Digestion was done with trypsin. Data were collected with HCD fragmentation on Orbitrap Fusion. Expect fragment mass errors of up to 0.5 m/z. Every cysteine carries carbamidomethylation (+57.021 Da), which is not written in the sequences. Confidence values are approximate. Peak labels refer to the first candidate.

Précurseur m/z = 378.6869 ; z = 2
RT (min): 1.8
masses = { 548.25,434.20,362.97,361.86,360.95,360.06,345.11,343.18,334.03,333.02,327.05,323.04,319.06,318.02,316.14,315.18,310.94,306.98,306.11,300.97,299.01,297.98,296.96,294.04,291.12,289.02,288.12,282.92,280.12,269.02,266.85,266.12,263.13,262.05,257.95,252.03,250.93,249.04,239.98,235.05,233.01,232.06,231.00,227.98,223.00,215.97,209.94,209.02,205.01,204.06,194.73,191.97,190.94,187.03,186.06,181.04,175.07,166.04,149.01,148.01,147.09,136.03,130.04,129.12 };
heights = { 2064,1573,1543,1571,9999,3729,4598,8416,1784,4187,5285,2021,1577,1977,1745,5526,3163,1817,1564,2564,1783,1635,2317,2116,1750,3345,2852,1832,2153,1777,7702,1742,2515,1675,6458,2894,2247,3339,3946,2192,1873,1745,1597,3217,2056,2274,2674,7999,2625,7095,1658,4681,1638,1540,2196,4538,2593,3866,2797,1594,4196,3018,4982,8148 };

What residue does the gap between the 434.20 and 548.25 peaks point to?
The gap comes to 114.05. The residue that fits is asparagine (N), residue mass 114.04.

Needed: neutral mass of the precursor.
755.359 Da. Working: subtract the proton mass 1.00728 from the m/z, then multiply by 2.

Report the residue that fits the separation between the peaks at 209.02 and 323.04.
A difference of 114.02 is observed; it matches asparagine (N), residue mass 114.04.

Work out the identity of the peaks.
y_1 +K 147.09
y_2 +G 204.06
y_3 +E 333.02
y_4 +T 434.20
y_5 +N 548.25
y_6(2+) +H 343.18
b_2 +AH 209.02
b_3 +N 323.04
y_1-H2O 129.12
y_2-H2O 186.06
b_2-H2O 190.94
b_3-NH3 306.11
a_2 181.04

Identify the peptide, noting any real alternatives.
{"AHNTEGK": "high"}

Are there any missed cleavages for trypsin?
There are none.

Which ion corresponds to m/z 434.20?
The peak at m/z 434.20 is the ion y_4, which here means the last 4 residues (TEGK), charge 1+.

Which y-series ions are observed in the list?
y1, y2, y3, y4, y5 and y6.

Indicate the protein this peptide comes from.
Peroxiredoxin-5 (PRDX5, A0A8D0VPF4), residues 96 to 102.